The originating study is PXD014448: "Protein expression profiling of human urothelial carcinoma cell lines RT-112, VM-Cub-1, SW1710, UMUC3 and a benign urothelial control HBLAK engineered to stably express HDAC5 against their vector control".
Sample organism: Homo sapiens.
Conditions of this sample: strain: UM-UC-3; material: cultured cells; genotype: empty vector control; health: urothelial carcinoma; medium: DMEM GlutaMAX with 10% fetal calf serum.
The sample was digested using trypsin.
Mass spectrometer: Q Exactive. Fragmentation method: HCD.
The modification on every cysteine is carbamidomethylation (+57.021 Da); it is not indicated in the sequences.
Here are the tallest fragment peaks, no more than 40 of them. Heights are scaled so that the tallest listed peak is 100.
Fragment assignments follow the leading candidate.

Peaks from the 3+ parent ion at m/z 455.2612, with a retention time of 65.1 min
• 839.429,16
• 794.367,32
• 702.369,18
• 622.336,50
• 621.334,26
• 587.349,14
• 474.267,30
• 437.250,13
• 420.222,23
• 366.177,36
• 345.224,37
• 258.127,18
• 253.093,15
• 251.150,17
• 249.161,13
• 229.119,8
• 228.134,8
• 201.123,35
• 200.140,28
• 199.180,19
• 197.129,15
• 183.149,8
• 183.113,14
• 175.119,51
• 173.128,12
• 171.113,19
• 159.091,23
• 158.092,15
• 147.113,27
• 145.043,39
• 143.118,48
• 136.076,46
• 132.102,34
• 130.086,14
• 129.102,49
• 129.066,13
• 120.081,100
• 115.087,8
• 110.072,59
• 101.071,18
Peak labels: y1 +R = 175.12 | y3 +GI = 345.22 | y4 +E = 474.27 | y5 +I = 587.35 | y7 +HD = 839.43 | y7++ = 420.22 | b2 +AG = 129.07 | y1-NH3 = 158.09 | a2 = 101.07 | internal GLG = 228.13 | internal LHD = 366.18 | Imm-H = 110.07
Top candidate: AGLGILHDIEGIR
Confidence: 99%
PTMs: none
Molecular formula: C60H102N18O18
Calculated mass: 1362.7619 Da
Mass error: -0.1 ppm
Explained intensity: 30%
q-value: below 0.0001
Protein: tRNA N6-adenosine threonylcarbamoyltransferase, mitochondrial (OSGEPL1, Q9H4B0)
Protein positions: 373-385